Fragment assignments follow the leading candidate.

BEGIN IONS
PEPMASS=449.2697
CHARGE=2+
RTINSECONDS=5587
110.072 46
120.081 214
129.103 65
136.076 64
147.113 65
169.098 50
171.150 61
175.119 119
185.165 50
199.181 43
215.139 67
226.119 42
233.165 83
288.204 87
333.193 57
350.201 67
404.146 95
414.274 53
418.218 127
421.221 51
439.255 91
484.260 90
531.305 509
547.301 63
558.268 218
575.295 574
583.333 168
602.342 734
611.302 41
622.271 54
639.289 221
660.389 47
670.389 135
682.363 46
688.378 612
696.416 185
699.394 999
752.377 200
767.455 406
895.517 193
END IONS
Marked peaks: 175.12 (y(1)+); 418.22 (y(3)+); 531.31 (y(4)+); 602.34 (y(5)+); 699.39 (y(6)+); 350.20 (y(6)++); 682.36 (y(6)-NH3+); 171.15 (a(2)+)
Proposed peptide: VVPALGWR (confidence 99%)
Mods: none
Mass error: +1.8 ppm
Matched intensity: 38%
Bonds covered: 5 of 7
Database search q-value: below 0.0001
Measured neutral mass: 896.525 Da

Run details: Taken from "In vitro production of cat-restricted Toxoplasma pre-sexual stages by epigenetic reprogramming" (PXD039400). Species in the dataset: Homo sapiens and Toxoplasma gondii RH. Recorded for this sample: strain: RH AP2XII-1 mAID / AP2XI-2 mAID; material: infected human foreskin fibroblast cells; genotype: AP2XII-1 and AP2XI-2 conditional double knockdown (auxin-inducible degron); treatment: indole-3-acetic acid (AP2 depletion); time: 48 h; medium: DMEM with 10% fetal bovine serum. Peptides were produced with trypsin as the protease. The peptides were measured on Q Exactive HF.